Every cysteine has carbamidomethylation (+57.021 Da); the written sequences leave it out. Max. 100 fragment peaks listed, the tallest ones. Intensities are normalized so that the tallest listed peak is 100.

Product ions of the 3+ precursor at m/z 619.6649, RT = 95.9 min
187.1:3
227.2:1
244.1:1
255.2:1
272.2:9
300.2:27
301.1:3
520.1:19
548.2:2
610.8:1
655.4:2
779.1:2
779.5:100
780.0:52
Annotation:
779.5	y14++
520.1	y14+++
300.2	b2 +LW
272.2	a2
Top candidate: LWPFEVVSQDGKPNIK
Estimated confidence: 0.60
Precursor neutral mass: 1855.973 Da

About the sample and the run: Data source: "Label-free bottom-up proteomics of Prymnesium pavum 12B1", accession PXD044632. The sample was taken from Prymnesium parvum. The sample: strain: 12B1; material: lyophilized cell pellet; extract: tryptic peptides (urea/SDS lysate). Protein digestion was performed with trypsin. Measured on Orbitrap Fusion (CID). Expect fragment mass errors of up to 0.5 m/z.